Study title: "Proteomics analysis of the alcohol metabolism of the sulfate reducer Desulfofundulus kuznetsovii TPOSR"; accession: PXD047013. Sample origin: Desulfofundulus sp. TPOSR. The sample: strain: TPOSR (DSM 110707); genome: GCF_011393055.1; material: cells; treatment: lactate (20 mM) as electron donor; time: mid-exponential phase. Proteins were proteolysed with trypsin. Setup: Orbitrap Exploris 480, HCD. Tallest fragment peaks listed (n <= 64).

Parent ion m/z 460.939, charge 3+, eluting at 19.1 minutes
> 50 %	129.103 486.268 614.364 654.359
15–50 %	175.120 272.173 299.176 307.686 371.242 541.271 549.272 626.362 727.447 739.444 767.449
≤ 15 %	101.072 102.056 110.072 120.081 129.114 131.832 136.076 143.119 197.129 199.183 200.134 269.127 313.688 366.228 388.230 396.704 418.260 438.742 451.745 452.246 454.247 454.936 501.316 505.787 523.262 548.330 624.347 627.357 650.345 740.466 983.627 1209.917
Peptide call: ERPASLLKDVPR (prob. 0.99)
Formula: C60H105N19O18
Measured neutral mass: 1379.795 Da
What each peak is:
  175.12 y1
  272.17 y2
  371.24 y3
  486.27 y4
  614.36 y5
  307.69 y5^2
  727.45 y6
  548.33 y10^2
  454.25 b4
  541.27 b5
  654.36 b6
  767.45 b7
  505.79 b9^2
  299.18 y5-NH3^2
  269.13 b2-NH3
  523.26 b5-H2O
  102.06 a1
  626.36 a6
  454.94 p-H2O^3
  197.13 int. VP
  129.11 imm R